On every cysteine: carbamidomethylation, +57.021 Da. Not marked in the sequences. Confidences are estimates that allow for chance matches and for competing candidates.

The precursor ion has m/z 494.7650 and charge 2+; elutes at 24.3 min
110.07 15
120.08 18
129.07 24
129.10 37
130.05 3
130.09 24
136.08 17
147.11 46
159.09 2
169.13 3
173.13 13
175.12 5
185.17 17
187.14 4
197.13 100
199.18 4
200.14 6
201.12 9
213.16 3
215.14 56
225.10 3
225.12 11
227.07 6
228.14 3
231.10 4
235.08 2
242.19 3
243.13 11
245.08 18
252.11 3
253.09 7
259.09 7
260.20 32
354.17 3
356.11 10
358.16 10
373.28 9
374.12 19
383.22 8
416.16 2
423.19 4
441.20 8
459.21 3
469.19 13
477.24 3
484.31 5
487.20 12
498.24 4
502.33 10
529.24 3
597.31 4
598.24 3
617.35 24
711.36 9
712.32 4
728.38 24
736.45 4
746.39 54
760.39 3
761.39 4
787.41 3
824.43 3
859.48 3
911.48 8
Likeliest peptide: EIEDEIIK, 99%
Elemental formula: C43H73N9O17 | Calculated mass: 987.5124 Da | Share of listed intensity explained: 56% | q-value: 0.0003 | Measured neutral mass: 987.515 Da
Matched peaks: 147.11 y1, 260.20 y2, 373.28 y3, 502.33 y4, 617.35 y5, 746.39 y6, 859.48 y7, 243.13 b2, 487.20 b4, 129.10 y1-H2O, 130.09 y1-NH3, 242.19 y2-H2O, 484.31 y4-H2O, 728.38 y6-H2O, 225.12 b2-H2O, 354.17 b3-H2O, 469.19 b4-H2O, 598.24 b5-H2O, 215.14 a2, 459.21 a4, 227.07 ED-H2O internal, 245.08 ED internal, 356.11 EDE-H2O internal, 358.16 IED internal, 374.12 EDE internal
Looks chimeric with: VIEEVSINVDHAR (3+), giving 175.12 y1, 213.16 b2, 383.22 y3, 498.24 y4, 597.31 y5, 824.43 y7, 911.48 y8

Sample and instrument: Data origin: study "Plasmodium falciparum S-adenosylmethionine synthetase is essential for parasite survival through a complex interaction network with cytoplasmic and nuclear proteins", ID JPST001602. Sample details: organism: Plasmodium falciparum; strain: NF54; extract: streptavidin pull-down of biotinylated proteins; method: nanoLC-MS/MS Orbitrap Exploris 480 DDA positive mode. Proteolysis: trypsin. Fragmentation was done with HCD.